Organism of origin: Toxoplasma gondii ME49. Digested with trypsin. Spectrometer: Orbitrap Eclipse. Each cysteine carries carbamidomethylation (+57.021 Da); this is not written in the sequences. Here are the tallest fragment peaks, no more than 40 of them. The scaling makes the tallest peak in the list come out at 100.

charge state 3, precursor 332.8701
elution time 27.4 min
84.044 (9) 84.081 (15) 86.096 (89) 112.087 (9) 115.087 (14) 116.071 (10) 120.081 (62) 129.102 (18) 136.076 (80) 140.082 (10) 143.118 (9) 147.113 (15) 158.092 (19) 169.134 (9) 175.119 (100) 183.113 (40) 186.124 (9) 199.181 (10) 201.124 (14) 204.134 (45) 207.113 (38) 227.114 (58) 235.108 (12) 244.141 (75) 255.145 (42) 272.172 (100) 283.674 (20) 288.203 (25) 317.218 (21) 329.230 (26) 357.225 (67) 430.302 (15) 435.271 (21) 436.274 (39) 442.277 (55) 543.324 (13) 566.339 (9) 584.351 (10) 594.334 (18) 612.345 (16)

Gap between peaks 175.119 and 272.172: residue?
A gap of 97.053 fits proline (P), residue mass 97.053.

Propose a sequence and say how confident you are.
- SRLPTGLPR (99%)

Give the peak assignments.
86.096 L/I immonium
112.087 R-NH3 immonium
158.092 y1-NH3
175.119 y1
227.114 b2-NH3
244.141 b2
255.145 y2-NH3
272.172 y2
329.230 a3
357.225 b3
442.277 y4
543.324 y5
584.351 a6
594.334 b6-H2O
612.345 b6

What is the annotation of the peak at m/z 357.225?
The annotation at m/z 357.225 is b3, which stands for the first 3 residues (SRL), charge 1+.

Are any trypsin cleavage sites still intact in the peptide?
1 missed: after R2.

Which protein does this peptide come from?
Uncharacterized protein (TGME49_263320, A0A125YZ15), residues 183 to 191.

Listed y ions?
y1, y2, y4 and y5.